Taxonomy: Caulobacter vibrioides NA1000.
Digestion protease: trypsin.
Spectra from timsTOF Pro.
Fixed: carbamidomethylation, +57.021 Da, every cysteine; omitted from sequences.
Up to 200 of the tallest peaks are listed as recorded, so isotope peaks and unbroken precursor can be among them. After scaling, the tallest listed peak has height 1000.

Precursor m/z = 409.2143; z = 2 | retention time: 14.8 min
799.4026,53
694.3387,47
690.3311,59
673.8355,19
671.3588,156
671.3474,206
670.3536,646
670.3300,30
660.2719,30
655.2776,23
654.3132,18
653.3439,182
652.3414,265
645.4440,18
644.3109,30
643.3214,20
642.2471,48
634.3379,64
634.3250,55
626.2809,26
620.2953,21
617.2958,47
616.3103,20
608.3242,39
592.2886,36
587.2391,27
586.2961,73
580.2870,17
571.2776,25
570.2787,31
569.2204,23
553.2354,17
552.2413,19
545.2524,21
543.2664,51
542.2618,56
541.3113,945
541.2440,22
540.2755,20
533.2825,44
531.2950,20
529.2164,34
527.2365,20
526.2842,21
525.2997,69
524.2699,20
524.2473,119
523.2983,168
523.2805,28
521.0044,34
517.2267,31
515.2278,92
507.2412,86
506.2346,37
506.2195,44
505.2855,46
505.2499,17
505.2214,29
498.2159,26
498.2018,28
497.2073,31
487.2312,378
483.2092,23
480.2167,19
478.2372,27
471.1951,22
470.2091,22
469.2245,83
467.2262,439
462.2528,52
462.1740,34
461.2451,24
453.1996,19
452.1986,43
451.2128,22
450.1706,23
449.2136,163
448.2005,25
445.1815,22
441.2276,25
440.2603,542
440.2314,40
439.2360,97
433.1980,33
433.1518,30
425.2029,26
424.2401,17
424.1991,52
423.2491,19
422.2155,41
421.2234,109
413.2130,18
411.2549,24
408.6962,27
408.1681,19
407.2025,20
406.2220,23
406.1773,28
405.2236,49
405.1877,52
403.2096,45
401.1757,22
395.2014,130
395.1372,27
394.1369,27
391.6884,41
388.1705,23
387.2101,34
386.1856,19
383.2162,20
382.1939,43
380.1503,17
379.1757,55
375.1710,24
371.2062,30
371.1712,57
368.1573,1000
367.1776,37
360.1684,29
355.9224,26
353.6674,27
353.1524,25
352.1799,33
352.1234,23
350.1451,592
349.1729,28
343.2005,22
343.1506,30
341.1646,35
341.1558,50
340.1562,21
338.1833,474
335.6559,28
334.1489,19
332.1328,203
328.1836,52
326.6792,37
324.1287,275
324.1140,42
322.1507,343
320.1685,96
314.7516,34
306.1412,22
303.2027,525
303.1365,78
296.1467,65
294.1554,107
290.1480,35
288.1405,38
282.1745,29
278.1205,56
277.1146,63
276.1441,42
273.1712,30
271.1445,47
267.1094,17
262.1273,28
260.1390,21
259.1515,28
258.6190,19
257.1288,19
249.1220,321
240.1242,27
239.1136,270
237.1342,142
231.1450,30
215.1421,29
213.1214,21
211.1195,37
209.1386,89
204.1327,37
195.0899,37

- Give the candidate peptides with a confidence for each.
  FETHVGK
How sure: very strong

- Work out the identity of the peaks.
  y2: 204.1327
y3: 303.2027
y4: 440.2603
y5: 541.3113
y6: 670.3536
b2: 277.1146
b4: 515.2278
y5-H2O: 523.2983
y6-H2O: 652.3414
y6-H2O^2: 326.6792
b4-H2O: 497.2073
a2: 249.1220
a4: 487.2312
internal-HVG: 294.1554
internal-THV: 338.1833
internal-ETH-H2O: 350.1451
internal-ETH: 368.1573
internal-THVG: 395.2014
internal-ETHV: 467.2262
y6-H2O M+1: 653.3439
y6 M+1: 671.3588

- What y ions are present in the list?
  y2, y3, y4, y5 and y6.

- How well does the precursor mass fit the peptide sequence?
  The computed m/z is 409.2138; the error is therefore +1.3 ppm.

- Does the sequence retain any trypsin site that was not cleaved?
  Missed sites: 0.